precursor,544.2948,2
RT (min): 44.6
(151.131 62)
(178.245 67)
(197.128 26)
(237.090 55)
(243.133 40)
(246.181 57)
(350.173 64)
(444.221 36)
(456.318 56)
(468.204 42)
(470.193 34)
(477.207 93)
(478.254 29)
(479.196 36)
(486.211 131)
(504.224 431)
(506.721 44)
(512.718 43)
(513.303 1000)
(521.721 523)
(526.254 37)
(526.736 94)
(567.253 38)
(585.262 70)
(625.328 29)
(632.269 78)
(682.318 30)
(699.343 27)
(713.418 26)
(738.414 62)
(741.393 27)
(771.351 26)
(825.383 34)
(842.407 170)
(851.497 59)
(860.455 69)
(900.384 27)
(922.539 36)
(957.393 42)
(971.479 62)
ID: PREIEILAM(ox) [high]
Modified residues: oxidation on M9
Elemental formula: C47H82N12O15S
Calculated mass: 1086.5743 Da
Explained intensity: 8%
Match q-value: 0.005
Protein: Testis-specific serine/threonine-protein kinase 1 (TSSK1B, Q9BXA7)
Residues: 58-66
Taxon: Homo sapiens
Observed mass: 1086.575 Da
Order not fixed by the main ion series: P1-E5
Peaks accounted for: y2 = 237.090 | y3 = 350.173 | b5 = 625.328 | b6 = 738.414 | b7 = 851.497 | b8 = 922.539

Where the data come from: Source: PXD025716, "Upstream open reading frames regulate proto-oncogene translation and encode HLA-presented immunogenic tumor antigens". The sample was sourced from Homo sapiens. The sample: material: CD34-enriched hematopoietic progenitor cells from mobilized blood; clinical group: benign (no hematological malignancy); extract: HLA class I peptides (W6/32 immunoaffinity); method: nano-LC-MS/MS, Orbitrap Fusion Lumos, CID, positive. These are peptides measured without any protease digest. For these spectra the fragmentation method was CID.